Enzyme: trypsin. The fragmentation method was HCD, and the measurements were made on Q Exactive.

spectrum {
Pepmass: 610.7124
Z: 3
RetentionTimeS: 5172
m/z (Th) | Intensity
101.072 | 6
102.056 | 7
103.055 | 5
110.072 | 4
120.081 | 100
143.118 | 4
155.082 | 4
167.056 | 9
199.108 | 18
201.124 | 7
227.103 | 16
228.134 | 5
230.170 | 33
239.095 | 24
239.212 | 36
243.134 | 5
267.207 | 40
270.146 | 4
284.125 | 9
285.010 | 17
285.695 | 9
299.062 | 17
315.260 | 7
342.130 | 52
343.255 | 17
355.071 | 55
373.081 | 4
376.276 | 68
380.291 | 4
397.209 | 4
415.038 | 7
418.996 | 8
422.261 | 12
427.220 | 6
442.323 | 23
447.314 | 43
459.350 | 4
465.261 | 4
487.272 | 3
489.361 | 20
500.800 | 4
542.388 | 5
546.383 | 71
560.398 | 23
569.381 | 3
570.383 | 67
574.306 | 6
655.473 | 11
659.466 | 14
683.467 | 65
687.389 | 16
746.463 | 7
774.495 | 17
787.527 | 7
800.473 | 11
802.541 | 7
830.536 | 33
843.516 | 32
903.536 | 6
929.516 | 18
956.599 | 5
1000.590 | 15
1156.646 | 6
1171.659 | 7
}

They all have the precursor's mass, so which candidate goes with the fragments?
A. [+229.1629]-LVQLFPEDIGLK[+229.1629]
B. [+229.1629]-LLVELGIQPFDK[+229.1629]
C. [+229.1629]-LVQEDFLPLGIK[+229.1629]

The answer is A. The b and y ion matches total 14 for A, 2 for B and 8 for C.

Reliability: very high
Assignments: 101.07 imm. Q; 102.06 imm. E; 120.08 imm. F; 199.11 internal PE-CO; 227.10 internal PE; 228.13 internal VQ; 230.17 intact tag; 315.26 a1; 342.13 internal PED; 343.26 b1; 376.28 y1; 442.32 b2; 489.36 y2; 500.80 y7 2+; 542.39 a3; 546.38 y3; 570.38 b3; 655.47 a4; 659.47 y4; 683.47 b4; 774.50 y5; 802.54 a5; 830.54 b5; 903.54 y6; 1000.59 y7; 1171.66 b8